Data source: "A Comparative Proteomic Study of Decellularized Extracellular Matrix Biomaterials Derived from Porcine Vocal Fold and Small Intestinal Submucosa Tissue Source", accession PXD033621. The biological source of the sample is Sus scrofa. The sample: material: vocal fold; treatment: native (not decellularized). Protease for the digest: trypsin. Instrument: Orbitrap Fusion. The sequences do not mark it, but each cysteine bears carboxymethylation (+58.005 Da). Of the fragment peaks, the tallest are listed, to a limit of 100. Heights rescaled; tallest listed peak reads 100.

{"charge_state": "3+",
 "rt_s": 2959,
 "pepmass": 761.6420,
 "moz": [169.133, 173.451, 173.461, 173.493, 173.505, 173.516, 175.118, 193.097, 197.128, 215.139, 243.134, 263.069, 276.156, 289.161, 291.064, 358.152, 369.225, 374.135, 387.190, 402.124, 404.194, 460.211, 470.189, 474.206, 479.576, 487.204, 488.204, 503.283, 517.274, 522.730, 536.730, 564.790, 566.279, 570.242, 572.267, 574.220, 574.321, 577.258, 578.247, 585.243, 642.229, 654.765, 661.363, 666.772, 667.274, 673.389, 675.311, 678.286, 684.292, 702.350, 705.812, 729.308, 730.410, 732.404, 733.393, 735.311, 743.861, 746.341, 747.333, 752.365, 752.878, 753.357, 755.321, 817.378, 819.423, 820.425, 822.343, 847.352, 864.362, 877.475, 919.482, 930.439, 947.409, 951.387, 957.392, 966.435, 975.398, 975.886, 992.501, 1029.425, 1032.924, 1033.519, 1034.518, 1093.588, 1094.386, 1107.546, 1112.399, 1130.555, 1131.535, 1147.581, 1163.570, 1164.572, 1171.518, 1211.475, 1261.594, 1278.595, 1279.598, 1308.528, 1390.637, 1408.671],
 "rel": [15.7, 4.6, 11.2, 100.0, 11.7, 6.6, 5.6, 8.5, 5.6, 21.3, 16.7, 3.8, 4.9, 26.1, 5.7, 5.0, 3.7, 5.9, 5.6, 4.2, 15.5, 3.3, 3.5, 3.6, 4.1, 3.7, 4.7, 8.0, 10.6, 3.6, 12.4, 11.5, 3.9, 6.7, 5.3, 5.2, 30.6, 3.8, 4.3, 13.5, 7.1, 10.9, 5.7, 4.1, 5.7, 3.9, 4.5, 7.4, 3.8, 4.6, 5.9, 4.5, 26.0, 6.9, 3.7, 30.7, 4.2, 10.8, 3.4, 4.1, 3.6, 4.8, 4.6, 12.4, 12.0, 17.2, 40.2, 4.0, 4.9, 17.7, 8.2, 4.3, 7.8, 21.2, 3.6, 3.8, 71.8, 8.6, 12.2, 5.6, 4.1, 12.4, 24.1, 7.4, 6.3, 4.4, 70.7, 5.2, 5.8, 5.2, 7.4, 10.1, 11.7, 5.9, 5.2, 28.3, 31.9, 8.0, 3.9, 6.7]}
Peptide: GYIGTHCGQPVCESGCLN[+0.9840]GGR
Certainty: 99%
Could also be: none
Modifications: deamidation on N18; Formula: C91H139N27O36S3; Theoretical neutral mass: 2281.9038 Da; Intensity explained: 36%; Cleavages seen: 12 of 20
Assignments: 175.118 = y1, 193.097 = a2, 289.161 = y3, 404.194 = y4, 488.204 = b9(2+), 517.274 = y5, 536.730 = b10(2+), 574.220 = int(PVCES), 577.258 = b11-H2O(2+), 654.765 = y12(2+), 666.772 = b12(2+), 667.274 = b12(2+)+i, 678.286 = y6, 735.311 = y7, 822.343 = y8, 847.352 = b8, 947.409 = a9, 951.387 = y9, 957.392 = b9-H2O, 975.398 = b9, 1094.386 = y10-H2O, 1112.399 = y10, 1171.518 = b11, 1211.475 = y11, 1308.528 = y12